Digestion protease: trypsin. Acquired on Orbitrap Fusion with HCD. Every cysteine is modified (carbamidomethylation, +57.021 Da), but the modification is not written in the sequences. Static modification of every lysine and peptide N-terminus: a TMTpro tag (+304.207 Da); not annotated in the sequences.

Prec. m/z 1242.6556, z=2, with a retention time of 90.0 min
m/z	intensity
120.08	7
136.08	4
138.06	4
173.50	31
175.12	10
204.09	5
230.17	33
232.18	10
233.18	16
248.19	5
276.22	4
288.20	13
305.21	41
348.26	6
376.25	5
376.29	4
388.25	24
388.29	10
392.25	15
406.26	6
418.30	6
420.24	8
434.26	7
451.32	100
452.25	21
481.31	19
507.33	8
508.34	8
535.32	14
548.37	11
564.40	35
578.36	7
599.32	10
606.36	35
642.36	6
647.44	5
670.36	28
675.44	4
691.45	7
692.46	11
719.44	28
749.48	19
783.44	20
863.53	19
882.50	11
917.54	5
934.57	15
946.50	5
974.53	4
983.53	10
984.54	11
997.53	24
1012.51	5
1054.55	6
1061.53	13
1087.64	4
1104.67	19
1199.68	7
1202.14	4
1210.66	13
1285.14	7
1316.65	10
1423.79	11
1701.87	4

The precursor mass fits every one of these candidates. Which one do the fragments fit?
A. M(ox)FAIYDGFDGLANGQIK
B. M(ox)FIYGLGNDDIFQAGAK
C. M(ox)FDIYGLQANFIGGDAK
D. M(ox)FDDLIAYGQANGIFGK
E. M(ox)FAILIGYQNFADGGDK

A, i.e. M(ox)FAIYDGFDGLANGQIK. The matched b and y ions number 15 for A, 3 for B, 3 for C, 4 for D and 6 for E.

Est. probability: 99%
Assigned peaks:
imm F 120.08
imm Y 136.08
intact tag 305.21
y1 451.32
b1 452.25
b2-CH4SO 535.32
y2 564.40
b2 599.32
b3-CH4SO 606.36
a3 642.36
b3 670.36
y3-NH3 675.44
y3 692.46
b4-CH4SO 719.44
y4 749.48
b4 783.44
y5 863.53
b5-CH4SO 882.50
y6-NH3 917.54
y6 934.57
b5 946.50
b6-CH4SO 997.53
b7-CH4SO 1054.55
b6 1061.53
y8-NH3 1087.64
y8 1104.67
precursor-CH4SO^2+ 1210.66
b9-CH4SO 1316.65
y11 1423.79
y13 1701.87